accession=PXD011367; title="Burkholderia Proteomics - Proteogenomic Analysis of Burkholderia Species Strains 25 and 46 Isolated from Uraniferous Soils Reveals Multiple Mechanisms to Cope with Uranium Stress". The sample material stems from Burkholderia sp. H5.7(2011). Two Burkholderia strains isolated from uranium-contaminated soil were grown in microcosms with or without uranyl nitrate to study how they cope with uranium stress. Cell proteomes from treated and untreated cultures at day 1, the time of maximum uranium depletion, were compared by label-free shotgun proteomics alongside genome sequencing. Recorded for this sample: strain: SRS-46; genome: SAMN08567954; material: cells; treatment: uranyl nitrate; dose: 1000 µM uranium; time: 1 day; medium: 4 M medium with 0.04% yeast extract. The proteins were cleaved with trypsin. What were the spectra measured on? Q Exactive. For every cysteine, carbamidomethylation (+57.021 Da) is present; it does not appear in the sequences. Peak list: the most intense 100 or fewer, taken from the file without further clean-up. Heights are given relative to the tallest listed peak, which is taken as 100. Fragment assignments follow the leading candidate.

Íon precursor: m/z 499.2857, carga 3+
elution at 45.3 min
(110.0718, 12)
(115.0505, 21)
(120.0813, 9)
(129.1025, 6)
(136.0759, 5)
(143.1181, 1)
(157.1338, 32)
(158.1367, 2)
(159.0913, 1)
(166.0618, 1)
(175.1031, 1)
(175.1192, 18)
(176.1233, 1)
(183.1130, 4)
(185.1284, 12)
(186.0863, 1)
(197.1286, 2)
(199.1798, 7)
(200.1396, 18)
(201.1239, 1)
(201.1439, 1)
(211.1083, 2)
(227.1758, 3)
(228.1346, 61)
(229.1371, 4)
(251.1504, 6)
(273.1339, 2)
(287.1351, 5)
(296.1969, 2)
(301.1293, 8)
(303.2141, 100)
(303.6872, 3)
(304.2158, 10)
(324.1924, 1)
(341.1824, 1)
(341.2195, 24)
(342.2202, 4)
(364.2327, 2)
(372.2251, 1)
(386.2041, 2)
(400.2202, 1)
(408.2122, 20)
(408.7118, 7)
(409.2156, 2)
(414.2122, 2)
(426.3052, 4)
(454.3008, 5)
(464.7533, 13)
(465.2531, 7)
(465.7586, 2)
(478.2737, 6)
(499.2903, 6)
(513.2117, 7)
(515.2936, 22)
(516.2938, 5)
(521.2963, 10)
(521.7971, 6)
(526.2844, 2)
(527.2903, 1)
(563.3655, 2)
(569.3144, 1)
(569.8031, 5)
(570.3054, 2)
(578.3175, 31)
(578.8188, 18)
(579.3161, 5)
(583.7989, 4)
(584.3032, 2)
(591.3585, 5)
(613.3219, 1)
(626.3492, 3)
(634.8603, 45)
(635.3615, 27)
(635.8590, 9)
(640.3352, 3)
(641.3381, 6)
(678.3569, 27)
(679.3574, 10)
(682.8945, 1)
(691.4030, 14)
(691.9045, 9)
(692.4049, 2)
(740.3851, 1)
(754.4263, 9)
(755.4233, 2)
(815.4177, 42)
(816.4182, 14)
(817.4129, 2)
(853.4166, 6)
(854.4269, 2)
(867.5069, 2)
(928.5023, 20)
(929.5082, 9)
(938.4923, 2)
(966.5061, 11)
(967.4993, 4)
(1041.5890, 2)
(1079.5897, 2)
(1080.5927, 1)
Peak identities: [(110.0718, "imm H"), (115.0505, "b1"), (136.0759, "imm Y"), (175.1192, "y1"), (176.1233, "y1 iso1"), (199.1798, "int. LL-CO"), (200.1396, "a2"), (201.1439, "a2 iso1"), (227.1758, "int. LL"), (228.1346, "b2"), (229.1371, "b2 iso1"), (251.1504, "int. LH"), (273.1339, "int. HY-CO"), (301.1293, "int. HY"), (303.2141, "y2"), (304.2158, "y2 iso1"), (341.1824, "int. PDK"), (341.2195, "b3"), (342.2202, "b3 iso1"), (364.2327, "int. ILH"), (408.2122, "y6²⁺"), (408.7118, "y6²⁺ iso1"), (409.2156, "y6²⁺ iso2"), (414.2122, "int. LHY"), (454.3008, "int. LLNI"), (464.7533, "y7²⁺"), (465.2531, "y7²⁺ iso1"), (465.7586, "y7²⁺ iso2"), (513.2117, "int. HYPD"), (515.2936, "y4"), (516.2938, "y4 iso1"), (521.2963, "y8²⁺"), (521.7971, "y8²⁺ iso1"), (569.3144, "y9-H2O²⁺"), (569.8031, "y9-NH3²⁺"), (570.3054, "y9-NH3²⁺ iso1"), (578.3175, "y9²⁺"), (578.8188, "y9²⁺ iso1"), (579.3161, "y9²⁺ iso2"), (626.3492, "y10-NH3²⁺"), (634.8603, "y10²⁺"), (635.3615, "y10²⁺ iso1"), (635.8590, "y10²⁺ iso2"), (678.3569, "y5"), (679.3574, "y5 iso1"), (682.8945, "y11-NH3²⁺"), (691.4030, "y11²⁺"), (691.9045, "y11²⁺ iso1"), (692.4049, "y11²⁺ iso2"), (815.4177, "y6"), (816.4182, "y6 iso1"), (928.5023, "y7"), (929.5082, "y7 iso1"), (1041.5890, "y8")]
Top candidate: [Carbamyl]-ALLNILHYPDKR [0.45]; alternatively [Carbamyl]-ALLNIIHYPDKR [0.45]